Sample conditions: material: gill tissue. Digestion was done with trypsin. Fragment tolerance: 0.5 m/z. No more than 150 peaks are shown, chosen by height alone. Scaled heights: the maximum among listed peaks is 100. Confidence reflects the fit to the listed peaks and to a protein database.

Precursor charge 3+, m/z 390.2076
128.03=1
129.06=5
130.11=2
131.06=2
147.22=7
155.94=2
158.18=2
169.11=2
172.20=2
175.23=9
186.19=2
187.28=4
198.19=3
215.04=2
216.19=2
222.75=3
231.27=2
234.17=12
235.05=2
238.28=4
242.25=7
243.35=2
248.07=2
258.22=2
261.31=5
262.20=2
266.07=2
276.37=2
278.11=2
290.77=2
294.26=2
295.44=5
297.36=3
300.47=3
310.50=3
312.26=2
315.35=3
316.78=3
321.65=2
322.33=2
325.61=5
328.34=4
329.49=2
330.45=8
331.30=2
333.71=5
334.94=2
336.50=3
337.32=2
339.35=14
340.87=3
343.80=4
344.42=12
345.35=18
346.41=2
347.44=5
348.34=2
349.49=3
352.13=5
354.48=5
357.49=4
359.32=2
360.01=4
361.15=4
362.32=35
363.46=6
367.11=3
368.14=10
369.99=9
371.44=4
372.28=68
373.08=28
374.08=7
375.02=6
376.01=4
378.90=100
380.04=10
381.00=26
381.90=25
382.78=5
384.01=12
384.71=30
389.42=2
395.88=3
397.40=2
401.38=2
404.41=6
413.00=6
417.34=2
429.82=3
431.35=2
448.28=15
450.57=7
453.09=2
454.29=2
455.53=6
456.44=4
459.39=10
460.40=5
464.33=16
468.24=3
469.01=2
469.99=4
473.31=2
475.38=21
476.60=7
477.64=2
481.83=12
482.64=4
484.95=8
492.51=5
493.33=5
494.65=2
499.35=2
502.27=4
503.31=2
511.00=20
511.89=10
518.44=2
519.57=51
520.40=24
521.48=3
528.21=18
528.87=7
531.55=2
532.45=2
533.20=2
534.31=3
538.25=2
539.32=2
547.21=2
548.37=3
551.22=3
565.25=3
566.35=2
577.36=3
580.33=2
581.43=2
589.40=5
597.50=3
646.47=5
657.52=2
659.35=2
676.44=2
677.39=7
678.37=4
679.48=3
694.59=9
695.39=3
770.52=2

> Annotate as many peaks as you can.
147.22: y(1)
234.17: y(2)
242.25: b(2)
362.32: y(3)
363.46: y(3)+i
448.28: b(4)-H2O
459.39: b(9)-H2O(2+)
464.33: y(9)(2+)
475.38: y(4)
519.57: y(10)-H2O(2+)
528.21: y(10)(2+)
580.33: b(6)
589.40: y(5)
646.47: y(6)
694.59: b(7)

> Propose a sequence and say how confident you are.
LQHSGGNIQSK, very strong

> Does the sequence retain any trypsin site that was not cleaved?
There are none.

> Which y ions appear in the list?
y1, y2, y3, y4, y5, y6, y9 and y10.